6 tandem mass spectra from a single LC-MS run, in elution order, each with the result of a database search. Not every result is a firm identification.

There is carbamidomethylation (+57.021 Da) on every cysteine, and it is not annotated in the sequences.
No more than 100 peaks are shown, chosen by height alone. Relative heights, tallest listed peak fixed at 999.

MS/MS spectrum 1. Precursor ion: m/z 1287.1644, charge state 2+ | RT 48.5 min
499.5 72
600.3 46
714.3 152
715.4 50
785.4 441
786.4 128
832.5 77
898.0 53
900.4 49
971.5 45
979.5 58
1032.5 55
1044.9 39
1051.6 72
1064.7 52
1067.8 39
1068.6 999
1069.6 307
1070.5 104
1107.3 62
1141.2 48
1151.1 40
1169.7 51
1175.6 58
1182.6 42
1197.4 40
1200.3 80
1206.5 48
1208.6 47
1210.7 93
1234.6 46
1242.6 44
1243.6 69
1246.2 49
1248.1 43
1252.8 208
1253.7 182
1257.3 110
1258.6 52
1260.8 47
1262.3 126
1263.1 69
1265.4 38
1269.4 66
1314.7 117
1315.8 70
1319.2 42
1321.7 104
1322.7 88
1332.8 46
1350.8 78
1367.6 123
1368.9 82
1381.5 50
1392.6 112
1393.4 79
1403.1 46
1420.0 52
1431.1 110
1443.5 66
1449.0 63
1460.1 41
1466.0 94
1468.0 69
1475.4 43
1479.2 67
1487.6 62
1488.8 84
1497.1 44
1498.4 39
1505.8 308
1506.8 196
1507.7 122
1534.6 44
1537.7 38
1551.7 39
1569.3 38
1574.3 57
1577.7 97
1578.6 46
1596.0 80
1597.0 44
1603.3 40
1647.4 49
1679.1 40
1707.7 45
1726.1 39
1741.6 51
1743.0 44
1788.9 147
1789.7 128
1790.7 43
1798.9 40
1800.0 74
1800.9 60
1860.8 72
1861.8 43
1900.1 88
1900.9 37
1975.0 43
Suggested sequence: TKTETITGFQVDAIPAN(deam)GQTPVQR
Chance of being right: 98%
Alternatives: none found
Calculated mass: 2572.3133 Da; From protein: Fibronectin (Fn1, P11276); Protein positions: 1926-1949; Order taken from the database: T1-I6, Q10-V11, G18-Q19, T20-Q23
Labelled peaks: 600.3 y5, 785.4 y7, 900.4 y8, 971.5 y9, 1068.6 y10, 1252.8 y12, 1367.6 y13, 1798.9 y17, 1900.1 y18, 832.5 b8, 979.5 b9, 1206.5 b11, 1321.7 b12, 1392.6 b13, 1505.8 b14, 1788.9 b17, 1200.3 b23(2+), 1051.6 y10-17, 1234.6 y12-18, 1488.8 b14-17, 786.4 y7 13C, 1069.6 y10 13C, 1253.7 y12 13C, 1322.7 b12 13C, 1393.4 b13 13C, 1506.8 b14 13C, 1789.7 b17 13C

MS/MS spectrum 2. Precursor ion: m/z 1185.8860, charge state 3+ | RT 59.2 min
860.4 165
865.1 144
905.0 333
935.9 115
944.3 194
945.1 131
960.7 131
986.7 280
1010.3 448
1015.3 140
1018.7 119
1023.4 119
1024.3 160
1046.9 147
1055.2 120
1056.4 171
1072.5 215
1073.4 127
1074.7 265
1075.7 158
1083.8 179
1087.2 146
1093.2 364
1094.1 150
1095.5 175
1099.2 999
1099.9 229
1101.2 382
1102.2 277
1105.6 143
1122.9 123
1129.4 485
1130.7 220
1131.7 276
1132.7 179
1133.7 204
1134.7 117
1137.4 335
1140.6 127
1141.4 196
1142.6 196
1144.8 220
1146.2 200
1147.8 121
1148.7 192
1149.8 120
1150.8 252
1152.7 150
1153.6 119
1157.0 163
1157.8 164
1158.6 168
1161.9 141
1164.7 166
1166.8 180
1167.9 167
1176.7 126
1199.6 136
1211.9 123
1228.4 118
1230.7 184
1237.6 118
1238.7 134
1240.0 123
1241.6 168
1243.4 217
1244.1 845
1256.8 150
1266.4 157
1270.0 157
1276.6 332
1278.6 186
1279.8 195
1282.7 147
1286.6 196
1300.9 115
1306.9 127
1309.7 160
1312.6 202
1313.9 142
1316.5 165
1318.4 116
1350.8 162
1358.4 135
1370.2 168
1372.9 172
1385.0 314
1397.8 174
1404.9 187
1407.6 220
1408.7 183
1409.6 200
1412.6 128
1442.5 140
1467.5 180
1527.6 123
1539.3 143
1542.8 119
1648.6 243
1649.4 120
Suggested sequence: LFPSGLDQKDMHGDSEYNIMFGPDICGPGTKK picked at isotope +1
Chance of being right: 70%
Alternatives: none found
Labelled peaks: 860.4 y8, 1072.5 y10, 1129.4 y11, 1276.6 y12, 1407.6 y13, 1093.2 y20(2+), 1161.9 y21(2+), 1099.2 y30(3+), 1074.7 b19(2+), 1073.4 y10 13C, 1408.7 y13 13C

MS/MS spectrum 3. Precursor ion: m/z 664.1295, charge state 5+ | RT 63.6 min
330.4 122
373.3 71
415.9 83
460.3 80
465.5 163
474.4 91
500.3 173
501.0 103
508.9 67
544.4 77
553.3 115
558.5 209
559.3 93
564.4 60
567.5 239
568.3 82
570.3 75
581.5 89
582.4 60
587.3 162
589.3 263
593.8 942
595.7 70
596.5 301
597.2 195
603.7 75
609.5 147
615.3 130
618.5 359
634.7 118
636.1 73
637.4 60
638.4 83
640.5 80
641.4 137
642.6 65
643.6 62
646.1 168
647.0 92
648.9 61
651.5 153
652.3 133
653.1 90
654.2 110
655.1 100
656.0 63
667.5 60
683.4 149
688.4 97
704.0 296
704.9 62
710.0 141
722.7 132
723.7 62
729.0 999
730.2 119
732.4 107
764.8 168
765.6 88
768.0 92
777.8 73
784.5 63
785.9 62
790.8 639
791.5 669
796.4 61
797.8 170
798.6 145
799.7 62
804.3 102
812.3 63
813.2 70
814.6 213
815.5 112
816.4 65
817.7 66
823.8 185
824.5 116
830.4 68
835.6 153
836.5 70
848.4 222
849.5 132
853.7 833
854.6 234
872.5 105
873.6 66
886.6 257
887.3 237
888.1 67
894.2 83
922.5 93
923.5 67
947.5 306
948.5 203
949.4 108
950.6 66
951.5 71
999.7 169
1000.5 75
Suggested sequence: VDHQTGPIVWGEPGTN(deam)GQHAFYQLIHQGTK
Chance of being right: 90%
Alternatives: none found
Calculated mass: 3315.6061 Da; From protein: Glucose-6-phosphate isomerase (Gpi, P06745); Protein positions: 371-400; Order taken from the database: V1-G6, P7-I8, G11-E12, P13-G14, T15-Q23, H26-K30
Labelled peaks: 570.3 y5, 683.4 y6, 796.4 y7, 922.5 y16(2+), 999.7 y18(2+), 729.0 y20(3+), 790.8 y21(3+), 638.4 b6, 848.4 b8, 947.5 b9, 474.4 b9(2+), 567.5 b10(2+), 830.4 b8-18, 553.3 y5-17 or a5, 849.5 b8 13C, 948.5 b9 13C

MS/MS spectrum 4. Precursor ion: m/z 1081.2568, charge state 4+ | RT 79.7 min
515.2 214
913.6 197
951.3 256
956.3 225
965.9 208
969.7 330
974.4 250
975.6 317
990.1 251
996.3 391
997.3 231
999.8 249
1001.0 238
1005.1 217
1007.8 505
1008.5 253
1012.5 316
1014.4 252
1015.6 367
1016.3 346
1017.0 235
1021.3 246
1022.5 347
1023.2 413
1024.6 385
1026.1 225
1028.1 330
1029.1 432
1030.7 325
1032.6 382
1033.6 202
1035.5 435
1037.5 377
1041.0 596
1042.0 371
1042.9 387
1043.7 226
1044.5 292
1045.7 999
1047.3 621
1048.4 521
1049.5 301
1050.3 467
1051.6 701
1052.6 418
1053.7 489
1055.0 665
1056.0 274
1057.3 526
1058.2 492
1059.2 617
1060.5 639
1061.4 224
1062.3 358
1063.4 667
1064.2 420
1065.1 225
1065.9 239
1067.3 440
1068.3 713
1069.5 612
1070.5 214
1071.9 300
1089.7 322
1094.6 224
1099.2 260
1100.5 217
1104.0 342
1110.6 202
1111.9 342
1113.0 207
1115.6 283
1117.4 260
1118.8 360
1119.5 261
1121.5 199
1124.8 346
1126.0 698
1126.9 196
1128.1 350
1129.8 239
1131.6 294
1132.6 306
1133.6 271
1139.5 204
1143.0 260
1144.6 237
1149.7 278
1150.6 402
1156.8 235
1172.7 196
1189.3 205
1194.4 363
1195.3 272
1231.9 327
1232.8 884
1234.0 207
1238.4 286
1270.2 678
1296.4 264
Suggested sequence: AVLQWTKHDDSSDSFCEIDDIQSPDAEYVDLLLNPER picked at isotope +1
Chance of being right: 50%
Alternatives: none found
Labelled peaks: 515.2 y4, 969.7 y8, 1044.5 y18(2+), 1060.5 b18(2+), 1296.4 b22(2+)

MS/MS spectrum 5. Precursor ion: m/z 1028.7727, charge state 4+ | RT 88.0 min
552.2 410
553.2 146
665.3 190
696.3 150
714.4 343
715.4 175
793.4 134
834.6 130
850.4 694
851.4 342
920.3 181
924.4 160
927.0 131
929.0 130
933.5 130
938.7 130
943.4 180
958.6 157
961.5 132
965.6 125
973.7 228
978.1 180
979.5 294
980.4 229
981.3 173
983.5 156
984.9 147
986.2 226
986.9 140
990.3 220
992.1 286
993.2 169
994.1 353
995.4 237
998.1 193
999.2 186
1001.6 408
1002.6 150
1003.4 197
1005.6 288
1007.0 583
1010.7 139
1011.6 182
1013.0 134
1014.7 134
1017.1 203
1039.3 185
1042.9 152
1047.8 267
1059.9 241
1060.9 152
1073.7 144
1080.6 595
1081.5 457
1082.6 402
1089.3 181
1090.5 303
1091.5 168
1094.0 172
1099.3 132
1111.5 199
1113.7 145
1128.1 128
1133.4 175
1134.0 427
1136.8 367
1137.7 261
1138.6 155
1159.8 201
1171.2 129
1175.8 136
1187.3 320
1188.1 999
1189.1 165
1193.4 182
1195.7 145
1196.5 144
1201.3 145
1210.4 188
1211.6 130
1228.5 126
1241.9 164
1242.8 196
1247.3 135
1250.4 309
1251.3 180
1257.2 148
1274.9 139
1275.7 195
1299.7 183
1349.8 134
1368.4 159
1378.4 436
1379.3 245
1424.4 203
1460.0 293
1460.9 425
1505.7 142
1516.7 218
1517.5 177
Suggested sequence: NGSITQIPILTMPNDDITHPIPDLTGYITEGQIYVDR picked at isotope +1
Chance of being right: 55%
Alternatives: NGSITQIPILTMPN(deam)DDITHPIPDLTGYITEGQIYVDR 25%; N(deam)GSITQIPILTMPNDDITHPIPDLTGYITEGQIYVDR 5%
From protein: V-type proton ATPase subunit B, brain isoform (Atp6v1b2, P62814); Protein positions: 345-381
Labelled peaks, taking the likeliest candidate: 552.2 y4, 665.3 y5, 793.4 y6, 850.4 y7, 979.5 y8, 1080.6 y9, 1094.0 y19(2+), 1201.3 y21(2+), 714.4 b7, 1136.8 b21(2+), 1242.8 b23(2+), 1349.8 b25(2+), 1378.4 b26(2+), 1460.0 b27(2+), 961.5 y8-18, 696.3 b7-18, 553.2 y4 13C, 715.4 b7 13C, 851.4 y7 13C, 980.4 y8 13C, 1081.5 y9 13C

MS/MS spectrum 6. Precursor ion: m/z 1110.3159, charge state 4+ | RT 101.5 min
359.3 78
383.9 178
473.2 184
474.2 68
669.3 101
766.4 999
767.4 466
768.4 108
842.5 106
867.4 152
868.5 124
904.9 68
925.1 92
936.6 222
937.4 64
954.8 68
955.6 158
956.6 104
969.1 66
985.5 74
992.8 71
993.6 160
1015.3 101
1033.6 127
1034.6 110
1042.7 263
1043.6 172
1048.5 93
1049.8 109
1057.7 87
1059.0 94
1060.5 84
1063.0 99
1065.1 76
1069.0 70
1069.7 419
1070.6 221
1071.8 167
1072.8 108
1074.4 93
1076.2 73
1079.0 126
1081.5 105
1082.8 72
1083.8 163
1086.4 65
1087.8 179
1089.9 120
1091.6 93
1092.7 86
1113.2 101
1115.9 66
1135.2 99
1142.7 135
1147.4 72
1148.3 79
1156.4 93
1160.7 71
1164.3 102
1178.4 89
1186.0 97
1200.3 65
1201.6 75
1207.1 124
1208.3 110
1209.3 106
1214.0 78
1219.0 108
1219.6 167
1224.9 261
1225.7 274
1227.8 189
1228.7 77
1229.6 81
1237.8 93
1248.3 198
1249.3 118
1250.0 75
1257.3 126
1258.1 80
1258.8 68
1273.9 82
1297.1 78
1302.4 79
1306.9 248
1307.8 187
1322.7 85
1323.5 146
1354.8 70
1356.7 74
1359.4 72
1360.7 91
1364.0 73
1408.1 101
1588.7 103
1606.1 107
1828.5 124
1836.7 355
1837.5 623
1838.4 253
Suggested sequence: THLYTLILNPDNSFEILVDQSVVNSGNLLNDMTPPVNPSR picked at isotope +1
Chance of being right: 55%
Alternatives: THLYTLILNPDNSFEILVDQSVVN(deam)SGNLLNDMTPPVNPSR 5%; THLYTLILNPDN(deam)SFEILVDQSVVNSGNLLNDMTPPVNPSR 5%; THLYTLILNPDNSFEILVDQSVVNSGN(deam)LLNDMTPPVNPSR 5%
Labelled peaks, taking the likeliest candidate: 359.3 y3, 473.2 y4, 669.3 y6, 766.4 y7, 383.9 y7(2+), 867.4 y8, 842.5 b7, 955.6 b8, 1069.7 b9, 936.6 b16(2+), 1042.7 b18(2+), 1164.3 b20(2+), 1257.3 b22(2+), 1306.9 b23(2+), 1606.1 b29(2+), 1836.7 b33(2+), 1248.3 b22-18(2+), 1354.8 b24-18(2+), 474.2 y4 13C, 767.4 y7 13C, 956.6 b8 13C, 1070.6 b9 13C

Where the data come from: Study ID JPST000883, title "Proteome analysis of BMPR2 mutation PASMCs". In terms of species, the sample is from Mus musculus. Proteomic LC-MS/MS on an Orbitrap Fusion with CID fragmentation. Recorded for this sample: material: pulmonary artery smooth muscle cells; treatment: hypoxia. The peptides come from proteins digested with trypsin. Run on Orbitrap Fusion ETD. MS2 resolution: low (0.5 m/z tolerance).